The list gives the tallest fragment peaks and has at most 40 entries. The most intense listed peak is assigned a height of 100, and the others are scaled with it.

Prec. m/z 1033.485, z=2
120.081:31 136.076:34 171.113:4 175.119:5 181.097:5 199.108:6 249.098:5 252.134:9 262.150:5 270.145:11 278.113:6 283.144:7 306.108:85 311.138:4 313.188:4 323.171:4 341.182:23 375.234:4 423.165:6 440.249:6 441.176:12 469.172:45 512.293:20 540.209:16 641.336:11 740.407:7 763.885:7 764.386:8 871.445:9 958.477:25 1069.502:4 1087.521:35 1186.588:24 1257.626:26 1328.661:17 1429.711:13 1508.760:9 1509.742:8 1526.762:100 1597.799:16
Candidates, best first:
1) [+43.0058]-DFYAPTAAVESMVEHLSR 99%
Mods: carbamylation on the N-terminus; Molecular formula: C90H136N24O30S; Calculated monoisotopic mass: 2064.9575 Da; Backbone bonds with an ion: 16 of 17; Species: Homo sapiens; Neutral mass: 2064.955 Da
Marked peaks:
1526.762,y14
306.108,b2
469.172,b3
1087.521,y9
136.076,imm Y
120.081,imm F
1257.626,y11
958.477,y8
1186.588,y10
341.182,internal-APTA
512.293,y4
1328.661,y12
540.209,b4
1597.799,y15
1429.711,y13
441.176,a3
270.145,internal-APT
641.336,y5
252.134,internal-APT-H2O
1508.760,y14-H2O
871.445,y7
1509.742,y14-NH3
764.386,y14(2+) iso1
740.407,y6
763.885,y14(2+)
283.144,internal-FY-CO
199.108,internal-PT
278.113,a2
440.249,internal-PTAAV
175.119,y1
181.097,internal-PT-H2O
262.150,y2
375.234,y3
171.113,internal-AV
1069.502,y9-H2O
311.138,internal-FY

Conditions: Source organism: Homo sapiens. Recorded for this sample: clinical group: histologically normal; time: adult; material: CD4+ T cells; extract: basic reversed-phase peptide fractionation; method: basic reversed-phase fractionation, LTQ Orbitrap Elite; fraction: 16. For these spectra the fragmentation method was HCD.